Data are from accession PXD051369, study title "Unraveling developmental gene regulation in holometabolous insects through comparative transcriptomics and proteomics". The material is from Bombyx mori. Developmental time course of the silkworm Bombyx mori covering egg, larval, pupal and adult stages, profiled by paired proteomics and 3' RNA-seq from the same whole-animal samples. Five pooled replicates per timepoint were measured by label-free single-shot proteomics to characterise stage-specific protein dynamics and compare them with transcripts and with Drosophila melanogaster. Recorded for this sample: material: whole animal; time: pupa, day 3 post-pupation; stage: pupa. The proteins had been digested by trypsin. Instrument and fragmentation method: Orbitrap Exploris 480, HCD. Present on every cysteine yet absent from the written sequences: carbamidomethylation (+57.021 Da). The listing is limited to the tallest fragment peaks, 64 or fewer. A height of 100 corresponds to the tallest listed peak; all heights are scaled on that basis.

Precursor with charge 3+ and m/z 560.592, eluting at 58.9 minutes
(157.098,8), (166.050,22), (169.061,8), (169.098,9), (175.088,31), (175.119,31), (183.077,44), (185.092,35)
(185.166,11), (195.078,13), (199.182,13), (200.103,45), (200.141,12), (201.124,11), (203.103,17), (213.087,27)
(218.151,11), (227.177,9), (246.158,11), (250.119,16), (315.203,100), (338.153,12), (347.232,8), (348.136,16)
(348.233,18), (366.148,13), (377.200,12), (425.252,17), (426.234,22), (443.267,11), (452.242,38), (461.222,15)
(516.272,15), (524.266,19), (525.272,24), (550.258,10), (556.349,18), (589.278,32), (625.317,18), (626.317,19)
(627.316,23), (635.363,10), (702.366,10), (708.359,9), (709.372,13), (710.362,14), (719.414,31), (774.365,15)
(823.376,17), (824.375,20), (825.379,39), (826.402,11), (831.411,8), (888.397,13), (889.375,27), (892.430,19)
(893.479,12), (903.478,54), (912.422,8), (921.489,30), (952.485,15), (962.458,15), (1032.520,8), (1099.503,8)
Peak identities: 175.119 -> y1; 702.366 -> y6; 831.411 -> y7; 962.458 -> y8; 1099.503 -> y9; 550.258 -> y9++; 774.365 -> y13-H2O++; 250.119 -> a2
Suggested sequence: NYGFVHMENEQVGR - good
Molecular formula: C72H106N22O23S | Calculated mass: 1678.7522 Da | Matched intensity: 9% | Bonds covered: 5 of 13 | Organism: Bombyx mori | Observed mass: 1678.754 Da